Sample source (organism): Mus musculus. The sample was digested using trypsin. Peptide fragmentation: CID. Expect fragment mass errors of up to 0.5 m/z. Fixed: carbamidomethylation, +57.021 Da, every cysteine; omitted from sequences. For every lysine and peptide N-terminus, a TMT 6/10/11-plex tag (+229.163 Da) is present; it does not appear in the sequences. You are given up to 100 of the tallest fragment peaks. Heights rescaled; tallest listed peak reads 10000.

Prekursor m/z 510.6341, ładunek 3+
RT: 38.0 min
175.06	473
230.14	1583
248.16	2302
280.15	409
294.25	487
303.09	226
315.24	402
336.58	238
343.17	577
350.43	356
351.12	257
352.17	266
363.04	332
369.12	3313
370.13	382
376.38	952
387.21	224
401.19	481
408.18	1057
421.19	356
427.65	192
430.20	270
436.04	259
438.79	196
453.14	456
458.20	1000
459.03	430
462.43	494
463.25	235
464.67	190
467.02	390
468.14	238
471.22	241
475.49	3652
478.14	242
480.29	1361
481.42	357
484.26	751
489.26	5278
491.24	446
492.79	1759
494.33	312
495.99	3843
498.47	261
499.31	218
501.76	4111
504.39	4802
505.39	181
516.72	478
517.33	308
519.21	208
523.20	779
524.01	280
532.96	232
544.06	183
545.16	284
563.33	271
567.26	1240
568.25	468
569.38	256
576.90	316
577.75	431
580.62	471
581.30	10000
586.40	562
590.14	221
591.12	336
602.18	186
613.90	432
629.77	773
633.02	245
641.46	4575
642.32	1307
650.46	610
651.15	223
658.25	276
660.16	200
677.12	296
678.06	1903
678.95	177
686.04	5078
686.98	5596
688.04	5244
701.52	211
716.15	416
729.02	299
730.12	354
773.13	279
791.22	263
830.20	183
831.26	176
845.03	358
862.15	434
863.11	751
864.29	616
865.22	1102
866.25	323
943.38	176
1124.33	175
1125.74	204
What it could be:
- KITCAEPPR 99%
Mods: only the fixed ones
Chemical formula: C61[13C]8H118N16[15N]2O18S
Share of listed intensity explained: 16%
Backbone bonds with an ion: 3 of 8
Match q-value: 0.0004
Protein match: Leucine-rich repeat-containing protein 24 (Lrrc24, Q8BHA1)
Organism: Mus musculus
Observed mass: 1528.880 Da
Residues whose order the peaks leave open: I2-E6
Fragment ions: 175.06 y1, 369.12 y3, 370.13 y3 isotope, 480.29 y4-H2O, 581.30 b6++, 943.38 y8